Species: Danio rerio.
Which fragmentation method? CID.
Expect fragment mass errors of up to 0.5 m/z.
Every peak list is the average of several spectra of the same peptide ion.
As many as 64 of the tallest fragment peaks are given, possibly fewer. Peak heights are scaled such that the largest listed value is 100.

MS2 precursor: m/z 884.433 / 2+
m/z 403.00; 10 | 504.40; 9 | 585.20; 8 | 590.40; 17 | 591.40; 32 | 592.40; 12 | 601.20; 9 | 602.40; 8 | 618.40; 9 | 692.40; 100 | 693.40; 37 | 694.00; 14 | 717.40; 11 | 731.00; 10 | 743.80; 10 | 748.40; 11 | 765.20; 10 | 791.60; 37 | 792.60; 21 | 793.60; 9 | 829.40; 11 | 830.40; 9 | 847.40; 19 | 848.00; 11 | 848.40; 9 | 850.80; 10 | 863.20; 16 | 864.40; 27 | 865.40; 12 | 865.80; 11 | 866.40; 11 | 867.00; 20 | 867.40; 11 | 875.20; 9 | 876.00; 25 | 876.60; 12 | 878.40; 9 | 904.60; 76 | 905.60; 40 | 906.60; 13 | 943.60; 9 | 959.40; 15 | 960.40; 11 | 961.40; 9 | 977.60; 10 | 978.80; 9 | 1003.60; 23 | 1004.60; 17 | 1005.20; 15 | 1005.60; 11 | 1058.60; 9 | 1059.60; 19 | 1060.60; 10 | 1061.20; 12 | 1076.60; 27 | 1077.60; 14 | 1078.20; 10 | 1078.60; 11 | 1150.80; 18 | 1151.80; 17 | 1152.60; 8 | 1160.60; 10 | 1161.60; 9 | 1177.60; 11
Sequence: MDENQFVLVTSTNAAK
ID confidence: 99%
Other possibilities: none close
Elemental formula: C75H122N20O27S | Cleavages seen: 7 of 15
Fragment assignments:
ion	m/z
y_5	504.40
a_5	590.40
y_6	591.40
y_6 iso1	592.40
b_5-NH3	601.20
b_5	618.40
y_7	692.40
y_7 iso1	693.40
b_6-NH3	748.40
y_8	791.60
y_8 iso1	792.60
b_7-NH3	847.40
b_7	864.40
b_7 iso1	865.40
y_9	904.60
y_9 iso1	905.60
b_8	977.60
y_10	1003.60
y_10 iso1	1004.60
b_9-H2O	1058.60
b_9-NH3	1059.60
b_9-NH3 iso1	1060.60
b_9	1076.60
b_9 iso1	1077.60
y_11	1150.80
b_10-NH3	1160.60
b_10-NH3 iso1	1161.60
b_10	1177.60